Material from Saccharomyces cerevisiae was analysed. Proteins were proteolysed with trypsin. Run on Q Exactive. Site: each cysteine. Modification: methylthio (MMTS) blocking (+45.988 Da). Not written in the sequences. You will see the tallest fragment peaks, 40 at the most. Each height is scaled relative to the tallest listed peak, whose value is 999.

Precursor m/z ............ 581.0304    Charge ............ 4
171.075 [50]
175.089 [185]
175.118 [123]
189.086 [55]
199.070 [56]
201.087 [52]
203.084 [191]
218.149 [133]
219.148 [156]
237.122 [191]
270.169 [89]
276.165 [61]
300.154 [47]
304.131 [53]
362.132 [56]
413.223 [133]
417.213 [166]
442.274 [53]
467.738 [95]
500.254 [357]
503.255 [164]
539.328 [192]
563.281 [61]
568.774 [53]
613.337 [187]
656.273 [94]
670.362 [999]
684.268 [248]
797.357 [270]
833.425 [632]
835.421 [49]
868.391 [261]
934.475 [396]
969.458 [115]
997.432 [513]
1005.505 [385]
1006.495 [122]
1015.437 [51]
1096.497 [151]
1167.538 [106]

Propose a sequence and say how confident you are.
  ESYANHLAEVAMATYGLSHTR, 90%

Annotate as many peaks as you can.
{"y1": 175.12, "y2": 276.17, "y3": 413.22, "y4": 500.25, "y5": 613.34, "y6": 670.36, "y7": 833.43, "y7^2+": 417.21, "y8": 934.48, "y8^2+": 467.74, "y9": 1005.51, "y9^2+": 503.26, "y10^2+": 568.77, "b9": 1015.44, "b2-H2O": 199.07, "b3-H2O": 362.13, "b6-H2O": 684.27, "b7-H2O": 797.36, "b8-H2O": 868.39, "b9-H2O": 997.43, "b10-H2O": 1096.50, "b11-H2O": 1167.54, "a2": 189.09, "int(AM-CO)": 175.09, "int(AE)": 201.09, "int(AM)": 203.08, "int(AEV)": 300.15, "int(MAT)": 304.13}